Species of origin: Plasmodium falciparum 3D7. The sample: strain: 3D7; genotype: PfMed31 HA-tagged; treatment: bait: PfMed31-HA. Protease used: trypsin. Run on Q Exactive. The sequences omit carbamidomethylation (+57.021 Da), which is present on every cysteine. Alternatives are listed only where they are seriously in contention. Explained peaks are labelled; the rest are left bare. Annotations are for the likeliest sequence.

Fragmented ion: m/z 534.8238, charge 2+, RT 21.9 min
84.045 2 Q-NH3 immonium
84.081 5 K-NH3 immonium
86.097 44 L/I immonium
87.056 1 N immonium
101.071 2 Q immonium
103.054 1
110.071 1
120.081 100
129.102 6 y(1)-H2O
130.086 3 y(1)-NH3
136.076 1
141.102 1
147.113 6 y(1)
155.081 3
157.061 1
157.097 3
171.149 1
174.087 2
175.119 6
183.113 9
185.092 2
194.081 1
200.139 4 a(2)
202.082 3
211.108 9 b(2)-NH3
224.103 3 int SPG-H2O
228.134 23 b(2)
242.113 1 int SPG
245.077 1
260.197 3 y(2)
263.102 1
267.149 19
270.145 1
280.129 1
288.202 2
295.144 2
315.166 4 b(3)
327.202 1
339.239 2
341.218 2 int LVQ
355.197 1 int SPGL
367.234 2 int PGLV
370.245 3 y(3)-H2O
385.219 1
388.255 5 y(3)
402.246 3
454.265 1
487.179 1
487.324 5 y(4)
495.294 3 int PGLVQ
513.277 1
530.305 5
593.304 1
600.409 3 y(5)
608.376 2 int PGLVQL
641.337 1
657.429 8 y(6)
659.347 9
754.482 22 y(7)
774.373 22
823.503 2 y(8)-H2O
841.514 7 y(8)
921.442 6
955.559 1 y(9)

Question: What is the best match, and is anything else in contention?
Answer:
1) LNSPGLVQLK 0.99
Further peaks fit a co-eluting peptide: FFDEQNLR [z=2] - 175.12 is y(1), 288.20 is y(2), 295.14 is b(2), 402.25 is y(3), 530.31 is y(4), 659.35 is y(5), 774.37 is y(6), 921.44 is y(7)